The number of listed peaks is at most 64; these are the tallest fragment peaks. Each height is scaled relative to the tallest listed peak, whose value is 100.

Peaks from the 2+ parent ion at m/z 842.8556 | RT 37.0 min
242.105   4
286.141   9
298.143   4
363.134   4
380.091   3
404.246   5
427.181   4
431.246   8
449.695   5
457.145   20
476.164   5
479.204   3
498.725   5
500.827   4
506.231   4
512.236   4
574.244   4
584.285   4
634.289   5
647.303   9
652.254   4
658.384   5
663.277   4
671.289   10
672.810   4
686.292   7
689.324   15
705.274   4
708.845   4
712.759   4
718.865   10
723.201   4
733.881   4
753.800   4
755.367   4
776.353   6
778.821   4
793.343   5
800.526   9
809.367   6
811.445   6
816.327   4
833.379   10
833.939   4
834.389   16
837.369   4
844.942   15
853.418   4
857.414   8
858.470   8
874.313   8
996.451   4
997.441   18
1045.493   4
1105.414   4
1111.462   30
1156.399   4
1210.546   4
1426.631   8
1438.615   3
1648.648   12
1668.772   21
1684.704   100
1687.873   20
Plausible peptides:
- ETEDVDYGETDFHK - 99%
Molecular formula: C72H101N17O30
Calculated monoisotopic mass: 1683.6900 Da
Share of listed intensity explained: 33%
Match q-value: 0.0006
From protein: Transmembrane protein 40 (TMEM40, Q8WWA1)
Measured neutral mass: 1683.697 Da
Peak labels:
y3 +FHK	431.246
y5 +TD	647.303
y6 +E	776.353
y7 +G	833.379
y8 +Y	996.451
y8^2	498.725
y9 +D	1111.462
y10 +V	1210.546
y11^2 +D	663.277
b5	574.244
precursor	1684.704

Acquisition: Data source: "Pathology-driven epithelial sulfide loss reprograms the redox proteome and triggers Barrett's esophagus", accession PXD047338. organism=Homo sapiens. The study examines protein persulfidation and total proteome changes in esophageal epithelium across healthy squamous, reflux-exposed (GERD) and metaplastic (Barrett's esophagus) tissue from patients. Experimental models altering hydrogen sulfide levels are also used. The sample: material: esophageal biopsy. Cleaved with trypsin. The instrument was timsTOF Pro 2.